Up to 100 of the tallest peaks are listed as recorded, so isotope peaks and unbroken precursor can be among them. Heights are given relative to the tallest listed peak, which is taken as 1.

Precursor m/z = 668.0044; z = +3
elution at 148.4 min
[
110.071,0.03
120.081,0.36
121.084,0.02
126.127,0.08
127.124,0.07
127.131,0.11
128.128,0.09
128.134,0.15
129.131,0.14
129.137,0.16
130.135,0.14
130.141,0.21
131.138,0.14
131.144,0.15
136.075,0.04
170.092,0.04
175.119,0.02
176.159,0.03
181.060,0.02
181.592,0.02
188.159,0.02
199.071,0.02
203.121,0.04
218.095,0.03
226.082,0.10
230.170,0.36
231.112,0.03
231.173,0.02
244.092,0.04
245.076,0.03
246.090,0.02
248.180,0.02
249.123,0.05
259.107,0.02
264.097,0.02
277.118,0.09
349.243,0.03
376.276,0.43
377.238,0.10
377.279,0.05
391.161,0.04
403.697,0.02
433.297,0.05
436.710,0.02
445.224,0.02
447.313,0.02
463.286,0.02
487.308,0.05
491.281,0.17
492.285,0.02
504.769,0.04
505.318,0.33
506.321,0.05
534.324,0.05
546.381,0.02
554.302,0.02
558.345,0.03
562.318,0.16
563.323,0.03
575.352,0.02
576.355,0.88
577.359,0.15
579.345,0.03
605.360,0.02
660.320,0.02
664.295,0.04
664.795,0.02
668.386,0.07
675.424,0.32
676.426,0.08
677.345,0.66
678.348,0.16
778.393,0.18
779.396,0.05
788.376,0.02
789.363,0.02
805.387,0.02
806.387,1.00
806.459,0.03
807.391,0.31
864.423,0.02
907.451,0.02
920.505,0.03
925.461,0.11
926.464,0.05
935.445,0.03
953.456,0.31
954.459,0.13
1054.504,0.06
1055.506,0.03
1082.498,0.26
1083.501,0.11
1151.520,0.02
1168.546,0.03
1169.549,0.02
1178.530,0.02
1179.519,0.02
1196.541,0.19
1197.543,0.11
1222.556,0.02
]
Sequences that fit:
* [TMT6plex]-FNADEFENMVAEK[TMT6plex], near certain, 99%
Mods: a TMT 6/10/11-plex tag on the N-terminus and a TMT 6/10/11-plex tag on K13 | Calculated mass: 2000.9919 Da | Precursor mass error: -0.3 ppm | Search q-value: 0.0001 | Residues the ladder does not order: none
Fragment matches: 806.387 b5, 576.355 y3, 677.345 b4, 376.276 y1, 230.170 cleaved tag, 120.081 imm(F), 505.318 y2, 675.424 y4, 953.456 b6, 807.391 b5 iso1, 1082.498 b7, 130.141 tag reporter, 1196.541 b8, 778.393 a5, 491.281 b2, 129.137 tag reporter, 678.348 b4 iso1, 562.318 b3, 577.359 y3 iso1, 128.134 tag reporter, 131.144 tag reporter, 129.131 tag reporter, 131.138 tag reporter, 130.135 tag reporter, 954.459 b6 iso1, 925.461 a6, 127.131 tag reporter, 1197.543 b8 iso1, 1083.501 b7 iso1, 226.082 EN-H2O internal, 377.238 b1, 128.128 tag reporter, 277.118 EF internal, 126.127 tag reporter, 676.426 y4 iso1, 127.124 tag reporter, 1054.504 a7, 534.324 a3, 506.321 y2 iso1, 249.123 EF-CO internal, 377.279 y1 iso1, 487.308 y2-H2O, 926.464 a6 iso1, 779.396 a5 iso1, 244.092 EN internal, 391.161 FEN internal, 563.323 b3 iso1, 806.459 y5, 920.505 y6, 245.076 DE internal, 1168.546 a8, 935.445 b6-H2O, 218.095 NM-CO internal, 1055.506 a7 iso1, 558.345 y3-H2O, 349.243 a1, 788.376 b5-H2O, 246.090 NM internal, 121.084 imm(F) iso1, 1169.549 a8 iso1, 1179.519 b8-NH3, 231.173 cleaved tag iso1, 492.285 b2 iso1, 259.107 EF-H2O internal, 463.286 a2, 660.320 b4-NH3, 1178.530 b8-H2O, 789.363 b5-NH3

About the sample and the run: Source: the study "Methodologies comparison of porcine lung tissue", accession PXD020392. Derived from Sus scrofa domesticus. Recorded for this sample: material: lung tissue; tmt mix: control and hydrogen sulfide inhalation lung samples; fraction: fraction 4. Proteins were proteolysed with trypsin. Run on Orbitrap Fusion Lumos, fragmented with HCD.